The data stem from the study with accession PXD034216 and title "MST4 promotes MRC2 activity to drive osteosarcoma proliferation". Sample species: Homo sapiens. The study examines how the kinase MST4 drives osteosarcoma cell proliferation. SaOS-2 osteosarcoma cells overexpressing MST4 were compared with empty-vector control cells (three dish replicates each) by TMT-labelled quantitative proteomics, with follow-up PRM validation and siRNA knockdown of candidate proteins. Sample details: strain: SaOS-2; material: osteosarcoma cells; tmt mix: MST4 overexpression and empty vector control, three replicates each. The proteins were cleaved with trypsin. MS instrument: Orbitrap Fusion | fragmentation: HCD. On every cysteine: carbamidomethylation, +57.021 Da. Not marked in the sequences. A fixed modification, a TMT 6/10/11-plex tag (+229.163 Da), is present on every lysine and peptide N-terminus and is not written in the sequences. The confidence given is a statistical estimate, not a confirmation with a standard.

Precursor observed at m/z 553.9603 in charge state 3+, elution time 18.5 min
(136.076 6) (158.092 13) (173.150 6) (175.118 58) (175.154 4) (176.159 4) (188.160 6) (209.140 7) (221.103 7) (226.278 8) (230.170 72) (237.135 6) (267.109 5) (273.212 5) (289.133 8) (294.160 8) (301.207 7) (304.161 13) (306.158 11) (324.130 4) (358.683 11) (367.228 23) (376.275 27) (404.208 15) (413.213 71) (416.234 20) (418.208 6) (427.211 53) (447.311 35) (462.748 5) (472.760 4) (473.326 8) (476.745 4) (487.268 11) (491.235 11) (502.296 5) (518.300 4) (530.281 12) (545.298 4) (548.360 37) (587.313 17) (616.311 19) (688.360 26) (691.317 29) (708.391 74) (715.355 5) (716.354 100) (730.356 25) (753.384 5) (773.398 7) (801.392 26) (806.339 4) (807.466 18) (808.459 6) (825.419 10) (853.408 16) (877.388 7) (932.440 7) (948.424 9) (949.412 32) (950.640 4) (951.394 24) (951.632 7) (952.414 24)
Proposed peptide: HYGEHVCTAK (almost certain)
Monoisotopic mass: 1658.8605 Da
Bonds covered: 8 of 9
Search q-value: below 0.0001
Peak identities:
(136.076 6)[immonium Y] (158.092 13)[unknown] (173.150 6)[unknown] (175.118 58)[unknown] (175.154 4)[unknown] (176.159 4)[unknown] (188.160 6)[unknown] (209.140 7)[unknown] (221.103 7)[unknown] (226.278 8)[unknown] (230.170 72)[intact tag] (237.135 6)[unknown] (267.109 5)[unknown] (273.212 5)[unknown] (289.133 8)[unknown] (294.160 8)[b3++] (301.207 7)[unknown] (304.161 13)[unknown] (306.158 11)[unknown] (324.130 4)[internal-GEH] (358.683 11)[b4++] (367.228 23)[b1] (376.275 27)[y1] (404.208 15)[unknown] (413.213 71)[unknown] (416.234 20)[unknown] (418.208 6)[b5-H2O++] (427.211 53)[b5++] (447.311 35)[y2] (462.748 5)[unknown] (472.760 4)[y6++] (473.326 8)[unknown] (476.745 4)[b6++] (487.268 11)[unknown] (491.235 11)[unknown] (502.296 5)[a2] (518.300 4)[unknown] (530.281 12)[unknown] (545.298 4)[unknown] (548.360 37)[y3] (587.313 17)[b3] (616.311 19)[unknown] (688.360 26)[a4] (691.317 29)[unknown] (708.391 74)[y4] (715.355 5)[unknown] (716.354 100)[b4] (730.356 25)[unknown] (753.384 5)[unknown] (773.398 7)[unknown] (801.392 26)[unknown] (806.339 4)[unknown] (807.466 18)[y5] (808.459 6)[unknown] (825.419 10)[a5] (853.408 16)[b5] (877.388 7)[unknown] (932.440 7)[unknown] (948.424 9)[unknown] (949.412 32)[unknown] (950.640 4)[unknown] (951.394 24)[unknown] (951.632 7)[unknown] (952.414 24)[unknown]